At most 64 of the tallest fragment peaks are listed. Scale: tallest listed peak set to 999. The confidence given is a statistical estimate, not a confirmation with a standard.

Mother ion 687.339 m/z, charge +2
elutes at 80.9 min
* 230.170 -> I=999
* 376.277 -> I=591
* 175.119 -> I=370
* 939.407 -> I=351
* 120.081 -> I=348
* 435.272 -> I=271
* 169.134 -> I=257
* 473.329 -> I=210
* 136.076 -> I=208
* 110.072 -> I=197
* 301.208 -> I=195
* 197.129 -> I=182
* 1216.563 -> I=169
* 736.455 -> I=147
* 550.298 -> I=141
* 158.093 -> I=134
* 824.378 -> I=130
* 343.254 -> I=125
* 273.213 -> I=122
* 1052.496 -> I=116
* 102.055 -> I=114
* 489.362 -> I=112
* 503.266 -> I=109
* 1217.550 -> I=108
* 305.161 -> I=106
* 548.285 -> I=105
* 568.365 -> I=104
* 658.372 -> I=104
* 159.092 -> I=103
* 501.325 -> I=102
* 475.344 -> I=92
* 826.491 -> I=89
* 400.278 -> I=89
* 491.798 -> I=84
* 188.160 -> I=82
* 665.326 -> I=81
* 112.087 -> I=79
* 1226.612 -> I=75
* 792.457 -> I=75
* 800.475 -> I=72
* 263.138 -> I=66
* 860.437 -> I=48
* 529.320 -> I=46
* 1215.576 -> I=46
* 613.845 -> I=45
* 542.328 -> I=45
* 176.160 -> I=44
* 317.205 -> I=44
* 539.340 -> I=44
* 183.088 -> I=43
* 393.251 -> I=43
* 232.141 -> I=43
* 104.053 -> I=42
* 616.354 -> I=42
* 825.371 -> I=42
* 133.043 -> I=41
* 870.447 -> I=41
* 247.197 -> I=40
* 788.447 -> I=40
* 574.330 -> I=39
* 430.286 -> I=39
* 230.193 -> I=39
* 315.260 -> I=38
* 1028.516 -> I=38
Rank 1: [TMT6plex]-AFTC[Carbamidomethyl]DDLFR (confidence 0.99)
PTMs: a TMT 6/10/11-plex tag on the N-terminus and carbamidomethylation on C4 | Explained intensity: 43% | Cleavages seen: 6 of 8 | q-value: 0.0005 | Protein: N-alpha-acetyltransferase 20 (Naa20, P61600) | Location: 6-14 | Neutral mass: 1372.663 Da
What each peak is: immonium R-NH3 112.087, immonium F 120.081, immonium C(cam) 133.043, y1-NH3+ 158.093, y1+ 175.119, cleaved tag 230.170, a1+ 273.213, b1+ 301.208, y2-NH3+ 305.161, y3+ 435.272, y4+ 550.298, y5+ 665.326, b5+ 824.378, b6+ 939.407, b7+ 1052.496

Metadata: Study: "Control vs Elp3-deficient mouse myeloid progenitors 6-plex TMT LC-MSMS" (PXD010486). The sample was obtained from Mus musculus. Sample details: material: bone marrow myeloid progenitor cells (Lineage- Sca1- Kit+); genotypes mixed: control (Elp3 floxed) and Elp3-deficient (Elp3 floxed vav-iCre), 3 each. enzyme=trypsin. Data acquired on Q Exactive.